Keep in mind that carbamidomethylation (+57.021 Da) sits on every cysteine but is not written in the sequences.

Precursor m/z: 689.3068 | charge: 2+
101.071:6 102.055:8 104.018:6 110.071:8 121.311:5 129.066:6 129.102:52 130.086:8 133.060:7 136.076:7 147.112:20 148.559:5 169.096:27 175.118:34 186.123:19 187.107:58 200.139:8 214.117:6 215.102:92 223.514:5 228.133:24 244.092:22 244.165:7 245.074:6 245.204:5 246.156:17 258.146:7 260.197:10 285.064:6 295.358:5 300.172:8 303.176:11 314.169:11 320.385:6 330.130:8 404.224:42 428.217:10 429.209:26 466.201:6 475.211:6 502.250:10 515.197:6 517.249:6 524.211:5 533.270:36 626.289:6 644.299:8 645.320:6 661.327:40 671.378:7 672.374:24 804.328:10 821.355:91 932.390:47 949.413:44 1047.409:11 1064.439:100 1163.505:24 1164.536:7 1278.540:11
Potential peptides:
  VDVDQCQETGAR, 0.99
Mods: only the fixed ones; Formula: C53H88N18O23S; Precursor error: +0.0 ppm; Explained intensity: 67%; Observed mass: 1376.599 Da
Peak labels:
* 101.07 = imm. Q
* 102.06 = imm. E
* 129.07 = internal-GA
* 175.12 = y1
* 187.11 = a2
* 215.10 = b2
* 244.09 = internal-DQ
* 246.16 = y2
* 303.18 = y3
* 314.17 = b3
* 330.13 = internal-DVD
* 404.22 = y4
* 466.20 = y8-H2O^2
* 475.21 = y8^2
* 524.21 = y9-NH3^2
* 533.27 = y5
* 644.30 = y6-NH3
* 661.33 = y6
* 804.33 = y7-NH3
* 821.36 = y7
* 932.39 = y8-NH3
* 949.41 = y8
* 1047.41 = y9-NH3
* 1064.44 = y9
* 1163.51 = y10
* 1278.54 = y11

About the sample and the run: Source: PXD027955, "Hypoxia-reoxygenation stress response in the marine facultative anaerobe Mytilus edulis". The sample comes from Mytilus edulis. Conditions of this sample: material: digestive gland mitochondria; extract: phosphoprotein enrichment; treatment: normoxic control. Protein digestion was performed with trypsin. The instrument in this experiment was Q Exactive.